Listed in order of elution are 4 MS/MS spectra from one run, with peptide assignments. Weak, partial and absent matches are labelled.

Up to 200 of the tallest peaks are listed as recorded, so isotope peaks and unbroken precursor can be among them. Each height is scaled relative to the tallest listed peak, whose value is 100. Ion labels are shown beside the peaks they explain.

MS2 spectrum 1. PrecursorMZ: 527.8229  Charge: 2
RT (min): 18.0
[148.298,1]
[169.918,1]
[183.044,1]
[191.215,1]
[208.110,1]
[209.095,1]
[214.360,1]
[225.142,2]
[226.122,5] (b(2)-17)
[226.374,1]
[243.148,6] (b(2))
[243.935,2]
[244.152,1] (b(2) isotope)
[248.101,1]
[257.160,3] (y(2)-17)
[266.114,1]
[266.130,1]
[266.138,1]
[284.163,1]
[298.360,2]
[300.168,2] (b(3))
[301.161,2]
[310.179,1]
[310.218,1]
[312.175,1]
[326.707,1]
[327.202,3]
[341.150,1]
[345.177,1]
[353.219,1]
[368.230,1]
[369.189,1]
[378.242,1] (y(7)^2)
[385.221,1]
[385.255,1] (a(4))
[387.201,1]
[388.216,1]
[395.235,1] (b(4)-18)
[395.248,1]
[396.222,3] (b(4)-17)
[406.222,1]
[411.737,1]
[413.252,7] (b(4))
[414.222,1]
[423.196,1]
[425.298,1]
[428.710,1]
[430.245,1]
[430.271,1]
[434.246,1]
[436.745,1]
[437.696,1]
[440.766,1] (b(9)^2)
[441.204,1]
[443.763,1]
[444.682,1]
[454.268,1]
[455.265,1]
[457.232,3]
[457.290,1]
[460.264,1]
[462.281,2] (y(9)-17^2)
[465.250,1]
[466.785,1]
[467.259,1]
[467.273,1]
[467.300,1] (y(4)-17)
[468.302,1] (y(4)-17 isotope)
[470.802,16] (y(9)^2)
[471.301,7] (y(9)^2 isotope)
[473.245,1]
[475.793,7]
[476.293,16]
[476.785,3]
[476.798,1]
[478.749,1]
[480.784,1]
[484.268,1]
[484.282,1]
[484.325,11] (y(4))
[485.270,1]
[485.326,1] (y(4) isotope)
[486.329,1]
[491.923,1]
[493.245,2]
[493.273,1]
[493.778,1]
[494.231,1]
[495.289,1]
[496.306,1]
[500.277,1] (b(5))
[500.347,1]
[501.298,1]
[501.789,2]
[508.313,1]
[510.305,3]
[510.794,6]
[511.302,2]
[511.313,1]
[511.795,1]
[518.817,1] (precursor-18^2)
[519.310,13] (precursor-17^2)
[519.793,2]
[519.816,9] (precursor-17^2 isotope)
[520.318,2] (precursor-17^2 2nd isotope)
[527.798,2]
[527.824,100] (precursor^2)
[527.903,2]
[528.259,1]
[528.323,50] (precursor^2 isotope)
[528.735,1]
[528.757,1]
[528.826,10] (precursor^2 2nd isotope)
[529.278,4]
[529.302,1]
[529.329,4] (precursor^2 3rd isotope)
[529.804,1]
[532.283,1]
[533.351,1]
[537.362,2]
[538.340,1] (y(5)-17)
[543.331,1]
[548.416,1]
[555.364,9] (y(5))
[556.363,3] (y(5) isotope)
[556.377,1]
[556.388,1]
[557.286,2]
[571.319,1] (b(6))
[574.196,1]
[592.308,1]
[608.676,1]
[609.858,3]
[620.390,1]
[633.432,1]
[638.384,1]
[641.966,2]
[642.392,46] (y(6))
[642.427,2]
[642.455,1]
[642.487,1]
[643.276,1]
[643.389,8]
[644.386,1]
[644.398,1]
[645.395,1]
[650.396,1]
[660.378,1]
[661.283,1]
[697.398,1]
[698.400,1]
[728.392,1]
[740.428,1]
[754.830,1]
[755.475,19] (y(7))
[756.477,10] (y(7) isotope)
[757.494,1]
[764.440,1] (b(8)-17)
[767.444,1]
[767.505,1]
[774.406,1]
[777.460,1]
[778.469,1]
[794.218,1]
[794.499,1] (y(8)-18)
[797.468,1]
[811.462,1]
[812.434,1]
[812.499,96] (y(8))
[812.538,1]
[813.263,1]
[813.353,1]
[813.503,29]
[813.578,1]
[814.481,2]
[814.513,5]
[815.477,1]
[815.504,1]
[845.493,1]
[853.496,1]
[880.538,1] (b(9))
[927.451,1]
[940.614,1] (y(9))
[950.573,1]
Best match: NKGLSAPIVR
Estimated confidence: near certain
Modifications: none; Molecular formula: C46H83N15O13; Monoisotopic mass: 1053.6295 Da; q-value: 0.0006; Specificity: one end was not made by the enzyme; Residues the ladder does not order: P7-V9

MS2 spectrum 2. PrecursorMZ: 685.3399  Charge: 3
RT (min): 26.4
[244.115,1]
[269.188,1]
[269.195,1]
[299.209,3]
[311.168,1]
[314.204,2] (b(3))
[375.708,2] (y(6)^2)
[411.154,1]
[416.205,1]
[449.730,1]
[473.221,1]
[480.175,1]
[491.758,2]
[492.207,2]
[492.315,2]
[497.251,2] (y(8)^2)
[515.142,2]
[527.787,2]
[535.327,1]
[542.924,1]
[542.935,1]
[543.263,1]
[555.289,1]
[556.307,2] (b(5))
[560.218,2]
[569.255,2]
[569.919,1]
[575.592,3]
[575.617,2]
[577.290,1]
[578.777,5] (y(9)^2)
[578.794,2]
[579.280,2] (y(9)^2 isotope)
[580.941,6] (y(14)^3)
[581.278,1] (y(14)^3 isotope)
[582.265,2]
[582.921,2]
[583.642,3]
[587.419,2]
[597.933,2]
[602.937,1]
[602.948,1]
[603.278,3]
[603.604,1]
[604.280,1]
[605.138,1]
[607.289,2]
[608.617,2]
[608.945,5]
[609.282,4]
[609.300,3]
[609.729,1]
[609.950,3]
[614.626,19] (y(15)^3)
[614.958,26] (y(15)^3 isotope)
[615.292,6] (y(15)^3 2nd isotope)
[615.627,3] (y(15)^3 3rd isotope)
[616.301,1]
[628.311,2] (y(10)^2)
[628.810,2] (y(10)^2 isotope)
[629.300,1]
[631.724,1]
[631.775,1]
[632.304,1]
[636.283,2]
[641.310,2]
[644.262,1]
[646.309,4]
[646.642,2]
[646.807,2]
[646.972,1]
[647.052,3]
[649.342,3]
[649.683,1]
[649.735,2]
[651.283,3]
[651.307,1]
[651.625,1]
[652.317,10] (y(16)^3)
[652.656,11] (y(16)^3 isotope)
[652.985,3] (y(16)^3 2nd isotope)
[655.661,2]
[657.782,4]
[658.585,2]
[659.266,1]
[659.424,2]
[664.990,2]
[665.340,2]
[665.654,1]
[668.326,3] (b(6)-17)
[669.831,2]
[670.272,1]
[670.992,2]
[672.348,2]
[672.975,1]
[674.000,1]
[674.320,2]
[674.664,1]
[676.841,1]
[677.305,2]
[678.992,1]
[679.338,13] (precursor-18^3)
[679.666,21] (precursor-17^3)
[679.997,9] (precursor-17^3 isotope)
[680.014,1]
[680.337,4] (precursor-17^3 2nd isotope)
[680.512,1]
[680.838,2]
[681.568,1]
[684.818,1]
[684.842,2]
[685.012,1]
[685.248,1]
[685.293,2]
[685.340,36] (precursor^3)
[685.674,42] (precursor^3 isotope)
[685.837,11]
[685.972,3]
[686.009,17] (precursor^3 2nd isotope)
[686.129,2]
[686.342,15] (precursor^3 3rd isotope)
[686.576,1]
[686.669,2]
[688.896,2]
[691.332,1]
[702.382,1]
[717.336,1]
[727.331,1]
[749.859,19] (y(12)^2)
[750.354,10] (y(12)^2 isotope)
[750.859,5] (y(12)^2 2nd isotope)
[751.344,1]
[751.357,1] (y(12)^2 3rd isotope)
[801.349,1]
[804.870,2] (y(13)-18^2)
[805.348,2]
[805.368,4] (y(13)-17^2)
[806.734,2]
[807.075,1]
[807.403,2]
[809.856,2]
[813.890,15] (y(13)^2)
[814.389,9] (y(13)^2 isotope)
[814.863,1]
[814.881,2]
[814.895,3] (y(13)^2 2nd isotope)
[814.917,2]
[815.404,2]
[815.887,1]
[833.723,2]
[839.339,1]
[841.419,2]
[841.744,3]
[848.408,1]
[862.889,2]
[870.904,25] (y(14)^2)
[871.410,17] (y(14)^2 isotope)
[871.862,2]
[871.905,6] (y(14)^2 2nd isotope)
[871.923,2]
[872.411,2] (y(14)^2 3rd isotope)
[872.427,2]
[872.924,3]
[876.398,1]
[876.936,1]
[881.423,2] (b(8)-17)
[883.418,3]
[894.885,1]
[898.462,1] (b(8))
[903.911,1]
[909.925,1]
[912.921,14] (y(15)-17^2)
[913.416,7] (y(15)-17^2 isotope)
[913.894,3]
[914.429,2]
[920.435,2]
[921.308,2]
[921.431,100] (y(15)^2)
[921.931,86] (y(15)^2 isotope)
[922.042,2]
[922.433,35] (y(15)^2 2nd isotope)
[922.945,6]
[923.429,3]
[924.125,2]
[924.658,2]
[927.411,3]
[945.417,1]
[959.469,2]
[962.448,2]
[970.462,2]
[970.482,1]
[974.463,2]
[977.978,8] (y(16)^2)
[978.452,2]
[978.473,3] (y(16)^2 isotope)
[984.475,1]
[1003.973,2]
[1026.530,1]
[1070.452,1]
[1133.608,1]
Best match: VITNQENVYQ[Deamidated]NNTGRFR
Estimated confidence: toss-up
Next best: VITNQENVYQN[Deamidated]NTGRFR, long shot; VITNQENVYQNN[Deamidated]TGRFR, long shot
These differ only in where the modification sits.
Protein: Complement C1q subcomponent subunit A (C1QA, Q5E9E3)

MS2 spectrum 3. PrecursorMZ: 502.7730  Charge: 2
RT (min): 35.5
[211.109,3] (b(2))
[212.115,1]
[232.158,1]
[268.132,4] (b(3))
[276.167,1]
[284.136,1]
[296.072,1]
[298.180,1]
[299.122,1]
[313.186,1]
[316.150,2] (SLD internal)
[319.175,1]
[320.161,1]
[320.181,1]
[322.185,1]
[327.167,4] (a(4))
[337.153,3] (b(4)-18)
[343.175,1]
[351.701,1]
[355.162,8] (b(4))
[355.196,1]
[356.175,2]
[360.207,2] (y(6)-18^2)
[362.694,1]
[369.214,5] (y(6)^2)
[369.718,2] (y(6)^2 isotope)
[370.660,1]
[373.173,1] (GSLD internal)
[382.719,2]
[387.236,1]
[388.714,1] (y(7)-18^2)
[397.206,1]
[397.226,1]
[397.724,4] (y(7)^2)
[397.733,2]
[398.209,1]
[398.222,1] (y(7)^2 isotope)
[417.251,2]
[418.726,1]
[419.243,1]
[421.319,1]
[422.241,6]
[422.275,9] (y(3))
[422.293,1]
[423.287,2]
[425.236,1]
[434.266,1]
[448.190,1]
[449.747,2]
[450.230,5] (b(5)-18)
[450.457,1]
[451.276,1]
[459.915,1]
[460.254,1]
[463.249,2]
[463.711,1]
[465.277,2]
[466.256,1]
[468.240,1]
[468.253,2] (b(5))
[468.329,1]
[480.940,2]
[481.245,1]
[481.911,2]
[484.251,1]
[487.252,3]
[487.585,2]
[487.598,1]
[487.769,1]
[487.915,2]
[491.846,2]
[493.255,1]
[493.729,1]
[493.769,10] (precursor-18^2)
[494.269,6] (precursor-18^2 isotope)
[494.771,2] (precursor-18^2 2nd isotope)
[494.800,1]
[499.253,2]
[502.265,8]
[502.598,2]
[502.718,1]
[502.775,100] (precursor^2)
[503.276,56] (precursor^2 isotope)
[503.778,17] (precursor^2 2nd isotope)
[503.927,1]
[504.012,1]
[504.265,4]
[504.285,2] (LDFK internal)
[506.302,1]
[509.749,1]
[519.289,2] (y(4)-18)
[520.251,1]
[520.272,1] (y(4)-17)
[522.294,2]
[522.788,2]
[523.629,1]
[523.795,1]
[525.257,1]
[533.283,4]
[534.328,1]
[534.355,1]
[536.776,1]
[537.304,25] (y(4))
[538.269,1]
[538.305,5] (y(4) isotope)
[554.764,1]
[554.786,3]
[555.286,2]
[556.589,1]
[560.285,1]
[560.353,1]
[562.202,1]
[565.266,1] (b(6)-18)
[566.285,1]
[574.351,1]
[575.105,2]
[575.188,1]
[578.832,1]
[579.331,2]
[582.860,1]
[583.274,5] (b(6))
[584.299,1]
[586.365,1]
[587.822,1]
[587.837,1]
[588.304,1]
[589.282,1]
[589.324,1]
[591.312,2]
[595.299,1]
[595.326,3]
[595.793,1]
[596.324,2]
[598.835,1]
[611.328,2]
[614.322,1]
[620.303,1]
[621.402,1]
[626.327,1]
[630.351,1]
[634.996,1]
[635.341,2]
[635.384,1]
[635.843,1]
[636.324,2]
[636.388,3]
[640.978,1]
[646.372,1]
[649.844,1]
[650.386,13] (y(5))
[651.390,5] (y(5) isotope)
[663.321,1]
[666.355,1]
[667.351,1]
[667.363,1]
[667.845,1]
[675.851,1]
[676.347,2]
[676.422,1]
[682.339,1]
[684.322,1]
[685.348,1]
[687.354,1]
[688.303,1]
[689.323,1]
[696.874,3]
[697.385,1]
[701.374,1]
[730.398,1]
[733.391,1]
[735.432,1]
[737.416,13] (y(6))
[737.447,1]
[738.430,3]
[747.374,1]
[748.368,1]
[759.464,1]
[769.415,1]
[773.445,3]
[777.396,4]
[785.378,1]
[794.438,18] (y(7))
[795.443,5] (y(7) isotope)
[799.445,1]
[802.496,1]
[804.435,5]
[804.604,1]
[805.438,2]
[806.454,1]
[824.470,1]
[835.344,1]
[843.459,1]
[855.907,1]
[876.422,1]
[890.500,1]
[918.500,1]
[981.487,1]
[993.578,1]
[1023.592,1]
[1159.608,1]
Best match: LD[Dehydrated]GSLDFKK
Estimated confidence: very likely
Modifications: dehydration on D2; Molecular formula: C46H73N11O14; Monoisotopic mass: 1003.5338 Da; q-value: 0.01; Protein: Fibrinogen gamma-B chain (FGG, P12799); Residues the ladder does not order: L1-D2, F7-K9

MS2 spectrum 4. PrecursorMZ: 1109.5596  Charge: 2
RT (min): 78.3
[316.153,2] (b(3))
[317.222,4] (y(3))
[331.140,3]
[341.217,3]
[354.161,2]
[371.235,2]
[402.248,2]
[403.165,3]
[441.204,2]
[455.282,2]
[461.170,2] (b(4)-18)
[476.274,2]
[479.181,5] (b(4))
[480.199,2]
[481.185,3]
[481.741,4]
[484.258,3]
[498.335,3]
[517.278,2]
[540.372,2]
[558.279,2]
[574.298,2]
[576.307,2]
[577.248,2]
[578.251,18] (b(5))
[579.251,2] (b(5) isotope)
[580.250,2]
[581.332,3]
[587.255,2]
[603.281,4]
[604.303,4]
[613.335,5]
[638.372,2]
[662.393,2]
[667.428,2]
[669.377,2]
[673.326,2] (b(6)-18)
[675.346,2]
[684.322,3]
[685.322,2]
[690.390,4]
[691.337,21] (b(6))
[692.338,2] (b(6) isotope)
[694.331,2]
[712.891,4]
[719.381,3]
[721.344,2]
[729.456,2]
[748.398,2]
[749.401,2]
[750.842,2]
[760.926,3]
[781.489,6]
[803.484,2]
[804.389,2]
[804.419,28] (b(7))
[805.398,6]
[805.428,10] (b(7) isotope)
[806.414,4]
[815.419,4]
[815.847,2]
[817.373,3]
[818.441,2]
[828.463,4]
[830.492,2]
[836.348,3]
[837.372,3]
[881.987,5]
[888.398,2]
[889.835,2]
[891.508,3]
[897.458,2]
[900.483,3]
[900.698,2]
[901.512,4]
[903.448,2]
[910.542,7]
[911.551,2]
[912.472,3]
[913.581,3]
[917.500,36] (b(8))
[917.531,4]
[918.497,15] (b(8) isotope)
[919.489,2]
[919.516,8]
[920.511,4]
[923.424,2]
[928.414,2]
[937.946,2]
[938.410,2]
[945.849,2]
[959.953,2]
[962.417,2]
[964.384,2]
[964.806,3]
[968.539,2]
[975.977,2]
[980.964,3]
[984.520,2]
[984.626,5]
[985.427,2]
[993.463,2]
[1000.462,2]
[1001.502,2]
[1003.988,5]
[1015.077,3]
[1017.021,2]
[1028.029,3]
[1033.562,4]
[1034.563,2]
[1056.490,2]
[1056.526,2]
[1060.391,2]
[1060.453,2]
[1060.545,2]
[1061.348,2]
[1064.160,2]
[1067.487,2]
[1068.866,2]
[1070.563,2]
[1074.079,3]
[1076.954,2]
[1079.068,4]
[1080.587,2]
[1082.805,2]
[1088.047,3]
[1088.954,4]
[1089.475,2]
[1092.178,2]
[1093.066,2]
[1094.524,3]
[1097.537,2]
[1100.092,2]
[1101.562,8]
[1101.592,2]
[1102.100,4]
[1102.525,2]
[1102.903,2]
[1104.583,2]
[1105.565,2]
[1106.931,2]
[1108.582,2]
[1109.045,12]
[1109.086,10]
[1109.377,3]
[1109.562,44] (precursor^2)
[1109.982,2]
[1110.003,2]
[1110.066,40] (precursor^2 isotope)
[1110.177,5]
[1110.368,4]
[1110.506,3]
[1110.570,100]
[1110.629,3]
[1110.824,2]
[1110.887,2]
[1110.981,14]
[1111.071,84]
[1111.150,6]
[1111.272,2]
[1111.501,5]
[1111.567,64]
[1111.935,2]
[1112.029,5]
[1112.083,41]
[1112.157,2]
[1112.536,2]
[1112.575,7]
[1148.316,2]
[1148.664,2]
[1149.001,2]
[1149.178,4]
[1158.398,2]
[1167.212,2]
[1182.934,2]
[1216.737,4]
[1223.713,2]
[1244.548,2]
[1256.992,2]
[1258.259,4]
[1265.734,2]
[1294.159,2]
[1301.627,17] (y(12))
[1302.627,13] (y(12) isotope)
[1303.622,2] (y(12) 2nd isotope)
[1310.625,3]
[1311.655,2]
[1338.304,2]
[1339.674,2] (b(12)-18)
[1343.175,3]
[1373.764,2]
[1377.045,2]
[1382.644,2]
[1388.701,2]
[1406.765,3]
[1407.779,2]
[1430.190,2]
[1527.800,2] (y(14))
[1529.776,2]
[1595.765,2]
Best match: DLSM[Dioxidation]VILLPDDIQDEATGLK
Estimated confidence: toss-up

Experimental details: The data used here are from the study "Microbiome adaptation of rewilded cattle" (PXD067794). organism=Bos taurus. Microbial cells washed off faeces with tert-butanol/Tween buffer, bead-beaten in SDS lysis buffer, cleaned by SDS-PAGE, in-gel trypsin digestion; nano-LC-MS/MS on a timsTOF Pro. Sample conditions: material: feces; setting: rewilded free-ranging herd, forest and coastal foraging; extract: microbial cell protein, in-gel tryptic digest. Protein digestion was performed with trypsin. For these measurements the instrument was timsTOF Pro.